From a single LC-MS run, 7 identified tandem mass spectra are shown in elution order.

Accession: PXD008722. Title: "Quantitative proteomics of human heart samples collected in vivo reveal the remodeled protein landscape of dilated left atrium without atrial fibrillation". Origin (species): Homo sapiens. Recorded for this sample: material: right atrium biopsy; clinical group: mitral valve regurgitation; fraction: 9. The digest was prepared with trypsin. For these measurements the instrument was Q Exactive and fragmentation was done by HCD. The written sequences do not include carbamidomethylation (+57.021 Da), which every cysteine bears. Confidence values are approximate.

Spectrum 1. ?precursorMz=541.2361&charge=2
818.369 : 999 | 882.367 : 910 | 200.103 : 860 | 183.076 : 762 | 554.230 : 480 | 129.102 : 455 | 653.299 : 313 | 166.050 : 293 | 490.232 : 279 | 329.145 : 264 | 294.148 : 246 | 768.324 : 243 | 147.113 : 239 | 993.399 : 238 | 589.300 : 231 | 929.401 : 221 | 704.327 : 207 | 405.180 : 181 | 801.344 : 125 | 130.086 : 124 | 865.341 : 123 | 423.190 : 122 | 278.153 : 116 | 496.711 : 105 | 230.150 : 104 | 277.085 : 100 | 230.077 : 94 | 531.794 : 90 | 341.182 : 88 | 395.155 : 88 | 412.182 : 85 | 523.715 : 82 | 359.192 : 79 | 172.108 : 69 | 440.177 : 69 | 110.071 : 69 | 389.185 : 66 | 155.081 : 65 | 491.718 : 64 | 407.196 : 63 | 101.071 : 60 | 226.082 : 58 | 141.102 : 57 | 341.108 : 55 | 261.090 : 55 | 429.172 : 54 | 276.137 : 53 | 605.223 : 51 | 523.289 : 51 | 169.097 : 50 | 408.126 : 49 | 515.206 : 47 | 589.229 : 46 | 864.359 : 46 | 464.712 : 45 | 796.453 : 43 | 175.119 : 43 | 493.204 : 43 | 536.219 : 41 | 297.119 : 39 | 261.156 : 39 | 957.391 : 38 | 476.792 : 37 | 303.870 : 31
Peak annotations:
147.113 → y1
294.148 → y2
423.190 → y3
554.230 → y4
653.299 → y5
768.324 → y6
882.367 → y7
200.103 → b2
429.172 → b4
129.102 → y1-H2O
130.086 → y1-NH3
230.150 → y2-CH4SO
276.137 → y2-H2O
359.192 → y3-CH4SO
405.180 → y3-H2O
490.232 → y4-CH4SO
536.219 → y4-H2O
589.300 → y5-CH4SO
704.327 → y6-CH4SO
818.369 → y7-CH4SO
864.359 → y7-H2O
865.341 → y7-NH3
993.399 → y8-NH3
496.711 → y8-H2O++
183.076 → b2-NH3
297.119 → b3-NH3
172.108 → a2
230.077 → ND internal
261.090 → ME internal
277.085 → EM(ox) internal
329.145 → NDV internal
408.126 → MEM(ox) internal
101.071 → imm Q
Shortlist:
1. AQNDVMEM(ox)K | strong
Theoretical neutral mass: 1080.4580 Da | Matched intensity: 78% | Backbone bonds with an ion: 7 of 8 | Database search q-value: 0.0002 | Protein: B-cell receptor-associated protein 29 (BCAP29, Q9UHQ4)

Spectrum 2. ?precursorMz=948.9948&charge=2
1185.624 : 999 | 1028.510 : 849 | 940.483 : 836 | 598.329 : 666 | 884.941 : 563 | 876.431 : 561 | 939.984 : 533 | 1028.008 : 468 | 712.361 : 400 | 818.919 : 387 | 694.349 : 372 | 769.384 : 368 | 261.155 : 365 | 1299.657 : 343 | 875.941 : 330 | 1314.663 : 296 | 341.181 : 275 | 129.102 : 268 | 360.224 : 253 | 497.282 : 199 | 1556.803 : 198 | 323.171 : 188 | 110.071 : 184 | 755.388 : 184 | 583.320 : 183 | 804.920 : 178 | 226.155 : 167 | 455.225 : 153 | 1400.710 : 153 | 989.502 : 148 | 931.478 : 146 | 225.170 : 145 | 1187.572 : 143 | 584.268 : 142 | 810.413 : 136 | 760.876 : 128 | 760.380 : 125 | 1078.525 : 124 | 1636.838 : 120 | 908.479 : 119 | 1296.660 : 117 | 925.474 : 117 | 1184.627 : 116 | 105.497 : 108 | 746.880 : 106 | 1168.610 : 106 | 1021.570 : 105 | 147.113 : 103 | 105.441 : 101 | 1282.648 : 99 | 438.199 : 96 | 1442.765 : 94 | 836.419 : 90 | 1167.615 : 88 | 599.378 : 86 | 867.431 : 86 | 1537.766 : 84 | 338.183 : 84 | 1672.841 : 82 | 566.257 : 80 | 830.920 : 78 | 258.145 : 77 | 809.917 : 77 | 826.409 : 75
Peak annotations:
147.113 → y1
261.155 → y2
360.224 → y3
497.282 → y4
598.329 → y5
989.502 → y8
1185.624 → y10
1314.663 → y11
1442.765 → y12
1556.803 → y13
836.419 → y14++
884.941 → y15++
226.155 → b2
341.181 → b3
455.225 → b4
583.320 → b5
712.361 → b6
908.479 → b8
1021.570 → b9
1184.627 → b10
1299.657 → b11
1400.710 → b12
1537.766 → b13
769.384 → b13++
1636.838 → b14
818.919 → b14++
875.941 → b15++
129.102 → y1-H2O
1296.660 → y11-H2O
323.171 → b3-H2O
438.199 → b4-NH3
694.349 → b6-H2O
760.380 → b13-H2O++
760.876 → b13-NH3++
809.917 → b14-H2O++
810.413 → b14-NH3++
867.431 → b15-NH3++
939.984 → prec-H2O++
940.483 → prec-NH3++
258.145 → KE internal
338.183 → THV internal
584.268 → PDNKE internal
110.071 → imm H
Shortlist:
1. KPDNKEPVLYDTHVNK | very strong
Theoretical neutral mass: 1895.9741 Da | Matched intensity: 73% | Backbone bonds with an ion: 14 of 15 | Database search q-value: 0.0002 | Protein: Titin (TTN, Q8WZ42)

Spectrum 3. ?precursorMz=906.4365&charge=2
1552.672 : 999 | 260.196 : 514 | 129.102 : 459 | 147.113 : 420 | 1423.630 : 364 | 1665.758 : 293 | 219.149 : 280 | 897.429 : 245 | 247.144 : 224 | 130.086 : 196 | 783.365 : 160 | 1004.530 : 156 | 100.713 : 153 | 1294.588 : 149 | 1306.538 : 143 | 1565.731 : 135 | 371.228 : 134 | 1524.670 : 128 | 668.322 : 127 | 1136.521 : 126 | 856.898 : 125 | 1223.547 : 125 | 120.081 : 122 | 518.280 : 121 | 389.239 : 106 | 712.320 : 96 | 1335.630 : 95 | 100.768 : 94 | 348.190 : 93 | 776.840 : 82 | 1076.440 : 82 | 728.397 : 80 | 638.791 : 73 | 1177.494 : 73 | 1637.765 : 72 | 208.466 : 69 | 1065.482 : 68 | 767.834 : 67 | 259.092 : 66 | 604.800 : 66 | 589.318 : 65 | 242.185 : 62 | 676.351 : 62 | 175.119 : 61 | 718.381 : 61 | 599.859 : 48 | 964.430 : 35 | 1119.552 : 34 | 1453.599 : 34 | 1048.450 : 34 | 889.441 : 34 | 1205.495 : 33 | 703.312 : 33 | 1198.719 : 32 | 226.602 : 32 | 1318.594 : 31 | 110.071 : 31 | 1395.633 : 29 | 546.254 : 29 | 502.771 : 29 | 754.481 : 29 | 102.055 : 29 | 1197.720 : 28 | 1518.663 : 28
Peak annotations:
147.113 → y1
260.196 → y2
389.239 → y3
518.280 → y4
589.318 → y5
676.351 → y6
1004.530 → y9
502.771 → y9++
1119.552 → y10
1335.630 → y12
668.322 → y12++
1565.731 → y14
783.365 → y14++
856.898 → y15++
247.144 → b2
348.190 → b3
964.430 → b8
1065.482 → b9
1136.521 → b10
1223.547 → b11
1294.588 → b12
1423.630 → b13
712.320 → b13++
1552.672 → b14
776.840 → b14++
1665.758 → b15
129.102 → y1-H2O
130.086 → y1-NH3
242.185 → y2-H2O
371.228 → y3-H2O
546.254 → b5-H2O
1048.450 → b9-NH3
638.791 → b12-H2O++
703.312 → b13-H2O++
767.834 → b14-H2O++
219.149 → a2
1395.633 → a13
1524.670 → a14
1637.765 → a15
897.429 → prec-H2O++
259.092 → EE internal
102.055 → imm E
120.081 → imm F
Shortlist:
1. VFTESEDRTASAEEIK | very strong
Theoretical neutral mass: 1810.8585 Da | Matched intensity: 85% | Backbone bonds with an ion: 14 of 15 | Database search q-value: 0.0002 | Protein: Phospholipase A-2-activating protein (PLAA, Q9Y263)

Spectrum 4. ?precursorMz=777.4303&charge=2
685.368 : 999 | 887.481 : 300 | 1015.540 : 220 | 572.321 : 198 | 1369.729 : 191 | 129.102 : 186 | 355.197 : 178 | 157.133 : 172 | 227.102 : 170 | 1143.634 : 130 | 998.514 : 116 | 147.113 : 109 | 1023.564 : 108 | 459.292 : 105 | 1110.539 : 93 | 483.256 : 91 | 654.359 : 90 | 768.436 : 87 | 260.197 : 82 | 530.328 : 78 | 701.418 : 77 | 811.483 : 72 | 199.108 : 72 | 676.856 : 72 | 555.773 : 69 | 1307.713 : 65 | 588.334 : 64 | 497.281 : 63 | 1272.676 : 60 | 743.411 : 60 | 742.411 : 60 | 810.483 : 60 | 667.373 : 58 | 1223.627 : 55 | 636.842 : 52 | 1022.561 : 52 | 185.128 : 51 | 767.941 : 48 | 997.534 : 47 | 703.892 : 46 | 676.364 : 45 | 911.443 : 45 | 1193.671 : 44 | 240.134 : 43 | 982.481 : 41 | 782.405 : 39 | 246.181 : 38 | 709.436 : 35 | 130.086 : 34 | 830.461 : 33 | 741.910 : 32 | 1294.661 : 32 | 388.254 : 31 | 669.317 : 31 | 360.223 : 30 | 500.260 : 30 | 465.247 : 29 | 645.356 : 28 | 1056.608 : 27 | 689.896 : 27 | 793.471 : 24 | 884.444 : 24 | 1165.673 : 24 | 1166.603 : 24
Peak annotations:
147.113 → y1
260.197 → y2
388.254 → y3
459.292 → y4
588.334 → y5
701.418 → y6
830.461 → y7
887.481 → y8
1015.540 → y9
1143.634 → y10
572.321 → y10++
1272.676 → y11
636.842 → y11++
1369.729 → y12
685.368 → y12++
741.910 → y13++
185.128 → b2
667.373 → b6
1166.603 → b11
1294.661 → b12
129.102 → y1-H2O
130.086 → y1-NH3
997.534 → y9-H2O
998.514 → y9-NH3
676.364 → y12-H2O++
676.856 → y12-NH3++
157.133 → a2
199.108 → PE-CO internal
227.102 → PE internal
355.197 → PEK internal
483.256 → PEKQ internal
669.317 → PEKQGE internal
Shortlist:
1. ALPEKQGEIEAQIK | very strong
Theoretical neutral mass: 1552.8461 Da | Matched intensity: 71% | Backbone bonds with an ion: 13 of 13 | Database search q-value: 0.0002 | Protein: Dystrophin (DMD, P11532)

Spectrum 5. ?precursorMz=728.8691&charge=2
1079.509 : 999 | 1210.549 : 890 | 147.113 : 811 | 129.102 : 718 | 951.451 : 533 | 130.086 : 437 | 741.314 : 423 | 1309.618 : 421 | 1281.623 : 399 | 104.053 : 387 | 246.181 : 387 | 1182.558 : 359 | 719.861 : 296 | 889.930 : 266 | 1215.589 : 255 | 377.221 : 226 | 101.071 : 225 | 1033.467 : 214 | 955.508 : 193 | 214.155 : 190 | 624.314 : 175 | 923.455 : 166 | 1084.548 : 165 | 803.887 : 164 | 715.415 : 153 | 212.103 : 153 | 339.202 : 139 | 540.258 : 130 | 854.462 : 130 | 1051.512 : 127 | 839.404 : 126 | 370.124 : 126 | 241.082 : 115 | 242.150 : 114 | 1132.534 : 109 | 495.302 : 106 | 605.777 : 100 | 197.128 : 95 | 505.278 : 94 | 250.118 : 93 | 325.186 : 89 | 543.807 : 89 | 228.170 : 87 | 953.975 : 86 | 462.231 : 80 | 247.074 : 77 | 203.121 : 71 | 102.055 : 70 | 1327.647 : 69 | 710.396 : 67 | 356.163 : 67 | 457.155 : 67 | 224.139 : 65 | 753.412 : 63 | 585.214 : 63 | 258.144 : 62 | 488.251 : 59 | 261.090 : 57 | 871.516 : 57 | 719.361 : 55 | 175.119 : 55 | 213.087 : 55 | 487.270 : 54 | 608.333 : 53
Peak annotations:
147.113 → y1
753.412 → y6
854.462 → y7
955.508 → y8
1084.548 → y9
1215.589 → y10
242.150 → b2
129.102 → y1-H2O
130.086 → y1-NH3
224.139 → b2-H2O
356.163 → b3-NH3
101.071 → a1
214.155 → a2
719.861 → prec-H2O++
102.055 → imm E
104.053 → imm M
Shortlist:
1. QLMETTTEFTKK | very strong
Theoretical neutral mass: 1455.7279 Da | Matched intensity: 33% | Backbone bonds with an ion: 6 of 11 | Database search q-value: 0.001 | Protein: Coiled-coil domain-containing protein 90B, mitochondrial (CCDC90B, Q9GZT6)

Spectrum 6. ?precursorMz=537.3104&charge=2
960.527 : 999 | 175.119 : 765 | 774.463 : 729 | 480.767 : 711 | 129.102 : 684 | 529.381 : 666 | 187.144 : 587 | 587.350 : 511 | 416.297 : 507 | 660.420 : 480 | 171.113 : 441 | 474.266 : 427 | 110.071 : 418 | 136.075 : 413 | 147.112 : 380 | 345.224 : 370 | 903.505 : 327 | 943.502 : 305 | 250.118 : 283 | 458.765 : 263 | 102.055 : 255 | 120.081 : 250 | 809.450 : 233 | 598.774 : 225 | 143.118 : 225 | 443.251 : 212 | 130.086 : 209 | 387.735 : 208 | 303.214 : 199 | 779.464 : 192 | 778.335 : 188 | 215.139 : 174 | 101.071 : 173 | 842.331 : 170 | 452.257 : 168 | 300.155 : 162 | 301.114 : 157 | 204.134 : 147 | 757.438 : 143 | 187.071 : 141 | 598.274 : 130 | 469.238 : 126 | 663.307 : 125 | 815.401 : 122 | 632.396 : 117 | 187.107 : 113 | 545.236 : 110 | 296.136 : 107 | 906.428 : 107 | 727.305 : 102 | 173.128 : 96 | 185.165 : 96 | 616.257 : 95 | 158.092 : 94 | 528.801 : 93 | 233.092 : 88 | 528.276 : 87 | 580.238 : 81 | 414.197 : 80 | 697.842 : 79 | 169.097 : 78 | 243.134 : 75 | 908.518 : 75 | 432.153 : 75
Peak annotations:
175.119 → y1
303.214 → y2
416.297 → y3
529.381 → y4
660.420 → y5
774.463 → y6
387.735 → y6++
903.505 → y7
452.257 → y7++
960.527 → y8
480.767 → y8++
171.113 → b2
300.155 → b3
414.197 → b4
545.236 → b5
158.092 → y1-NH3
757.438 → y6-NH3
443.251 → y7-H2O++
943.502 → y8-NH3
143.118 → a2
528.801 → prec-NH3++
187.071 → GE internal
301.114 → GEN internal
432.153 → GENM internal
102.055 → imm E
Shortlist:
1. LGENMILKR | very strong
Theoretical neutral mass: 1072.6063 Da | Matched intensity: 50% | Backbone bonds with an ion: 8 of 8 | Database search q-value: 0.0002 | Protein: Elongation factor Ts, mitochondrial (TSFM, P43897)

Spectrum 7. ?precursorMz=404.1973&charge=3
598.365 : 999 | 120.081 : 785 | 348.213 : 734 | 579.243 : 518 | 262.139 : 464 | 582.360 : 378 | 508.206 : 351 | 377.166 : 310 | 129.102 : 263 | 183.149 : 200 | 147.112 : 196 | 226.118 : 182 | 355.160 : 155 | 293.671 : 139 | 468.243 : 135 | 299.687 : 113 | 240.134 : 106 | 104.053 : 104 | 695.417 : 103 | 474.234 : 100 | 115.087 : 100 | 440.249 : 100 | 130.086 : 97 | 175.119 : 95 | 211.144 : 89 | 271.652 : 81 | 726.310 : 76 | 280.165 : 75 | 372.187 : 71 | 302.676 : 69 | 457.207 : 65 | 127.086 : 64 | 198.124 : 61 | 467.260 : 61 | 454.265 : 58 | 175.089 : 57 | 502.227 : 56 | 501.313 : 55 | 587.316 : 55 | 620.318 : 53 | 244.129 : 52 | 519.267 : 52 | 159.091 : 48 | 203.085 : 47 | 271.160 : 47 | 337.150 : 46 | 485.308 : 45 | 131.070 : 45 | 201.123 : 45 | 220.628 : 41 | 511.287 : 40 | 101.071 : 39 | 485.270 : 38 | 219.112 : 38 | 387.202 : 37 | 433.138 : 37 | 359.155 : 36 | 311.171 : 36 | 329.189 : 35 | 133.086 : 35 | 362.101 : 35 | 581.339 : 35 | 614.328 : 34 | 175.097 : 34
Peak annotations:
147.112 → y1
262.139 → y2
377.166 → y3
508.206 → y4
579.243 → y5
726.310 → y6
372.187 → b3
485.270 → b4
129.102 → y1-H2O
130.086 → y1-NH3
244.129 → y2-H2O
359.155 → y3-H2O
240.134 → b2-NH3
120.081 → b2-H2O++
355.160 → b3-NH3
467.260 → b4-H2O
468.243 → b4-NH3
614.328 → b5-H2O
101.071 → a1
175.089 → AM-CO internal
203.085 → AM internal
219.112 → FA internal
362.101 → MDD internal
433.138 → AMDD internal
104.053 → imm M
Shortlist:
1. QKDIFAMDDK | very strong
Theoretical neutral mass: 1209.5700 Da | Matched intensity: 47% | Backbone bonds with an ion: 7 of 9 | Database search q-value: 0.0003 | Protein: Succinate--CoA ligase [GDP-forming] subunit beta, mitochondrial (SUCLG2, Q96I99)